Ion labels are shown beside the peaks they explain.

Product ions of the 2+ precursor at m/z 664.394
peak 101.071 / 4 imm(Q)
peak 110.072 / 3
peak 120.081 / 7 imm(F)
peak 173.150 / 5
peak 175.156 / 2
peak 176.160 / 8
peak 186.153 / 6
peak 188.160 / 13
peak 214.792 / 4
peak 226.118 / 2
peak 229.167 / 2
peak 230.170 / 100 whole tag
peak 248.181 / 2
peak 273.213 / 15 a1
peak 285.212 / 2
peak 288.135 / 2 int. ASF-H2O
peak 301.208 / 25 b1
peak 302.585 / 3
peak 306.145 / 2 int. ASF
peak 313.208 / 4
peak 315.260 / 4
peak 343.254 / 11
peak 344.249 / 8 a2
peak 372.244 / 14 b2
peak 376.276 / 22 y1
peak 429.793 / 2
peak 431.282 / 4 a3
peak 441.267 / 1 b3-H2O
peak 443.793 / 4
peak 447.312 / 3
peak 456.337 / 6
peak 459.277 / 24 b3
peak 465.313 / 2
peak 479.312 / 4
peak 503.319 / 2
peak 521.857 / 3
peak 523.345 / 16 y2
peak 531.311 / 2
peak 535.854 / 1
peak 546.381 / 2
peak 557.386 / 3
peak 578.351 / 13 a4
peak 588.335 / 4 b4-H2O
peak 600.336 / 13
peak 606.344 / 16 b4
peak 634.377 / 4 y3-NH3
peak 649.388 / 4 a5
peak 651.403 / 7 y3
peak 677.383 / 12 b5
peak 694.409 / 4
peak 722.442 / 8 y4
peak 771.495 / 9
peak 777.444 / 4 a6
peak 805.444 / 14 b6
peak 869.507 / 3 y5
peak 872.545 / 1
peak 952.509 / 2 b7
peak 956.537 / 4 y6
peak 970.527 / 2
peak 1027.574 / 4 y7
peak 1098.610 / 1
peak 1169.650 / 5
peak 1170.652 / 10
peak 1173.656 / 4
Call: (+229.16)-AASFAQFK(+229.16) (prob. 99%)
PTMs: a TMT 6/10/11-plex tag on the N-terminus and a TMT 6/10/11-plex tag on K8
Elemental formula: C57[13C]8H100N12[15N]2O15
Theoretical neutral mass: 1326.7702 Da
Share of listed intensity explained: 69%
Bonds covered: 7 of 7
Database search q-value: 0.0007
Termini: one end was not made by the enzyme

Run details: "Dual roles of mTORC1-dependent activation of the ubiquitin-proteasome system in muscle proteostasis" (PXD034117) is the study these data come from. Sample organism: Mus musculus. Gastrocnemius or tibialis anterior lysed in SDC, trypsin digested, TMT 10-plex labeled, high-pH fractionated into 12 fractions; nanoLC (EASY-nLC 1000, C18, 90 min gradient) on Q Exactive HF, HCD. Sample details: material: skeletal muscle. The digestion used trypsin. For these measurements the instrument was Q Exactive HF.